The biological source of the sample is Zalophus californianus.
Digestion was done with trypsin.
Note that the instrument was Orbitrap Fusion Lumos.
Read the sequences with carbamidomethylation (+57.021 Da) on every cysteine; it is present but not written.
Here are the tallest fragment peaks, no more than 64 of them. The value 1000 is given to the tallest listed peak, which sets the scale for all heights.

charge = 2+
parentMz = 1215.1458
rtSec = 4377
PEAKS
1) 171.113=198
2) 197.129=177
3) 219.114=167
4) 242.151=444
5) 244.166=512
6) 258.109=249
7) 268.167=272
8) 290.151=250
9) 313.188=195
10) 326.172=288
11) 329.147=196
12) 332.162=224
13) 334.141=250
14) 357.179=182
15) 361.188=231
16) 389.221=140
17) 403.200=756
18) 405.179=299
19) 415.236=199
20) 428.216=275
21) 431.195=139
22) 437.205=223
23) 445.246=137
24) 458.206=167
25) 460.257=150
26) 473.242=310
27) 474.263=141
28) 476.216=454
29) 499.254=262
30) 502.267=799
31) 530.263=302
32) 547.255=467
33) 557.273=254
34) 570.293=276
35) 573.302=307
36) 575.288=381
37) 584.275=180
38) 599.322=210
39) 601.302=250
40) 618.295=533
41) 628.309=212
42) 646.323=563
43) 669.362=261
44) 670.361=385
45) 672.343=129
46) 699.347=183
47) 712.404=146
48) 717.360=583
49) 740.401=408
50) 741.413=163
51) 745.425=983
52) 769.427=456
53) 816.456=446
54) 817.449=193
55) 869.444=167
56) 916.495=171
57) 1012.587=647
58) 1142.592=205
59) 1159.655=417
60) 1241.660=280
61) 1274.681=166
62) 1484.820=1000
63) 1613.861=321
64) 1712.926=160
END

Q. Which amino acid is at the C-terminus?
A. That is lysine (K).

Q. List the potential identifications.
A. VAAFADAAVEPIDFPVAPAYAVPK (near certain, 99%)

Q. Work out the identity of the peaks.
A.
171.113: b2
242.151: b3
244.166: y2
258.109: internal ADA
268.167: internal PVA
290.151: internal AAF
326.172: internal VEP
329.147: internal ADAA
332.162: internal PAY
334.141: internal FAD
357.179: internal DAAV
361.188: internal AAFA
389.221: b4
403.200: internal APAY
405.179: internal AFAD
415.236: internal FPVA
460.257: b5
473.242: internal PIDF
502.267: internal PAYAV
557.273: b6-H2O
570.293: internal PIDFP
575.288: b6
599.322: internal PVAPAY
628.309: b7-H2O
646.323: b7
669.362: internal PIDFPV
699.347: b8-H2O
717.360: b8
745.425: y7
1012.587: y10
1159.655: y11
1274.681: y12
1484.820: y14
1613.861: y15
1712.926: y16

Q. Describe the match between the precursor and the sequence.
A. Theoretical m/z = 1215.1412, thus error = +3.8 ppm.